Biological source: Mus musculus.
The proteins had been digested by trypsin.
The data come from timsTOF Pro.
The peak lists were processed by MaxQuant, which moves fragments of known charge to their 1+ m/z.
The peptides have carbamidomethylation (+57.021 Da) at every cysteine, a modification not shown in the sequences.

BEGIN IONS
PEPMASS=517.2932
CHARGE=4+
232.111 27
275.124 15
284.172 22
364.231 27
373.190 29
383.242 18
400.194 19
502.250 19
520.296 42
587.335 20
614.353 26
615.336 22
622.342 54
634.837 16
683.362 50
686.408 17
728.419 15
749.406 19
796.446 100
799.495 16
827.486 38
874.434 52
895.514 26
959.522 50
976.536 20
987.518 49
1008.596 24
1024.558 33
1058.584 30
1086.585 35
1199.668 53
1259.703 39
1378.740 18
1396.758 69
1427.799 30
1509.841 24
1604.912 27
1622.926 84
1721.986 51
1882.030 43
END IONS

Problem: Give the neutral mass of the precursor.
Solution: With 1.00728 as the proton mass, (m/z − 1.00728) × 4 = 2065.144 Da.

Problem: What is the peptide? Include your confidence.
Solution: ALCVLIHHNLVLYHVHK (confident)

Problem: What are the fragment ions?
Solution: 275.124 int. HH; 284.172 y2; 364.231 int. LIH; 373.190 int. LCV; 383.242 y3; 502.250 int. IHHN; 520.296 y4; 683.362 y5; 796.446 y6; 895.514 y7; 1008.596 y8; 1259.703 y10; 1396.758 y11; 1509.841 y12; 1622.926 y13; 1721.986 y14; 1882.030 y15

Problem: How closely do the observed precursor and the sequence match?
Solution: Calculated m/z: 517.2925; error: +1.4 ppm.